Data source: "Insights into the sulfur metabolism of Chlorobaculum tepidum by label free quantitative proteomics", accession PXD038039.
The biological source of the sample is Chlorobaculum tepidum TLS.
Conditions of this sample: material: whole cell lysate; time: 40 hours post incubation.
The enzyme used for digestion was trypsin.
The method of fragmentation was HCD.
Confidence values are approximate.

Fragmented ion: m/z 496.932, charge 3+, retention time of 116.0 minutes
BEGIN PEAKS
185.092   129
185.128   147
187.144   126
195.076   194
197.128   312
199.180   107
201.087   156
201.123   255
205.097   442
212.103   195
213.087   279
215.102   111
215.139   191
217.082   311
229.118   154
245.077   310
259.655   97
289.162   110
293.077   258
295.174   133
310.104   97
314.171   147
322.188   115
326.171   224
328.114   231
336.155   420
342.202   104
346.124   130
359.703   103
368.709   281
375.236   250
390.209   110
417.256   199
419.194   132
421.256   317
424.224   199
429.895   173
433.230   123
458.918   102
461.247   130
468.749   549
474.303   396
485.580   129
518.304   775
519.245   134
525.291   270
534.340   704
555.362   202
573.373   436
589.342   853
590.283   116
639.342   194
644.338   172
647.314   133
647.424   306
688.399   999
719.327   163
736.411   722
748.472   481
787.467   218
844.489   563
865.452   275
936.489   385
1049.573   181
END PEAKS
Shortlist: {"NPDILAEFATNRK": 0.99}
Chemical formula: C65H105N19O21 | Calculated monoisotopic mass: 1487.7732 Da | Bonds covered: 9 of 12 | From protein: Coenzyme A biosynthesis bifunctional protein CoaBC (dfp, Q8KFW3) | Species: Chlorobaculum tepidum | Observed mass: 1487.774 Da
Assignments:
195.076 b2-NH3
212.103 b2
259.655 y4²⁺
295.174 y5²⁺
310.104 b3-NH3
314.171 LAE internal
326.171 PDI internal
342.202 DIL internal
359.703 y6-H2O²⁺
368.709 y6²⁺
417.256 y3
424.224 y7-H2O²⁺
433.230 y7²⁺
458.918 y12³⁺
468.749 y8²⁺
518.304 y4
525.291 y9²⁺
589.342 y5
639.342 y11²⁺
736.411 y6
865.452 y7
936.489 y8
1049.573 y9
Likely interfering peptide: FGVDVVSIR (2+), giving b2 205.097, y3 375.236, b4 419.194, y4 474.303, y5 573.373, y6 688.399, y7 787.467, y8 844.489